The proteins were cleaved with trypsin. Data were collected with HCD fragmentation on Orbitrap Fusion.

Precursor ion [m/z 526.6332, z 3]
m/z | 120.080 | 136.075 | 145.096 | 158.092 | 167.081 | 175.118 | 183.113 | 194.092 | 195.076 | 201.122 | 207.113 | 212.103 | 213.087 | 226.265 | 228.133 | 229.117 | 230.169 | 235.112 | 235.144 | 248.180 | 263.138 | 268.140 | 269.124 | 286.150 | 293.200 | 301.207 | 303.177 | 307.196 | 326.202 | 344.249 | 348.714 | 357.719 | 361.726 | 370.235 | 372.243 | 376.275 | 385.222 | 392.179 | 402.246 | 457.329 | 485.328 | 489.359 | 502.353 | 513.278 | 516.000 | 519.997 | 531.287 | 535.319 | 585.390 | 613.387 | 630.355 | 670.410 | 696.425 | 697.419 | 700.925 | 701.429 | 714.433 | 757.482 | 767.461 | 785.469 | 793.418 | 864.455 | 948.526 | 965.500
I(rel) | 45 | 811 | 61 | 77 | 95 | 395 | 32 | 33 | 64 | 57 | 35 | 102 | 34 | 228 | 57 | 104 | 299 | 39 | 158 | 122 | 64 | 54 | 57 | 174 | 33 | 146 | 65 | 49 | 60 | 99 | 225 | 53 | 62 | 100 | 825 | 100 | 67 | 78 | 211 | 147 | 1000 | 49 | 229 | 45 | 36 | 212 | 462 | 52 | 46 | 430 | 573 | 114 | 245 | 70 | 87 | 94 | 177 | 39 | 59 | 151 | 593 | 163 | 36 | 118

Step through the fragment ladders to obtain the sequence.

A precursor at m/z 526.6332 with charge 3+ means a neutral mass of 1576.878 Da.

From the C-terminus, the y series, with water plus one proton (19.018) as its origin:
y1 175.118: +156.100 = R
y2 303.177: +128.059 = Q
y3 402.246: +99.069 = V
y4 531.287: +129.041 = E
y5 630.355: +99.068 = V
y6 793.418: +163.063 = Y
y7 864.455: +71.037 = A
y8 965.500: +101.045 = T
What is left from the last y ion to MH+: 612.39 = a stretch of undetermined residues

We read the b series from the N-terminus, starting from a proton (1.007):
b1 301.207: +300.200 = A with the terminal +229.16
b2 372.243: +71.036 = A
b3 485.328: +113.085 = L/I
b4 613.387: +128.059 = Q
b5 714.433: +101.046 = T
b6 785.469: +71.036 = A
b7 948.526: +163.057 = Y

The peptide matched here is (+229.16)-AALQTAYVEVQR; its mass is calculated as 1576.878 Da. The steps do not tell L from I, so the letters chosen there are not shown by the ladders.

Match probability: 99%
What each peak is: 136.075 (imm Y) | 158.092 (y1-NH3) | 175.118 (y1) | 201.122 (internal-VE-CO) | 228.133 (internal-VQ) | 229.117 (internal-VE) | 230.169 (cleaved tag) | 235.144 (internal-YV-CO) | 263.138 (internal-YV) | 286.150 (y2-NH3) | 301.207 (b1) | 303.177 (y2) | 344.249 (a2) | 372.243 (b2) | 385.222 (y3-NH3) | 392.179 (internal-YVE) | 402.246 (y3) | 457.329 (a3) | 485.328 (b3) | 513.278 (y4-H2O) | 531.287 (y4) | 585.390 (a4) | 613.387 (b4) | 630.355 (y5) | 696.425 (b5-H2O) | 714.433 (b5) | 767.461 (b6-H2O) | 785.469 (b6) | 793.418 (y6) | 864.455 (y7) | 948.526 (b7) | 965.500 (y8)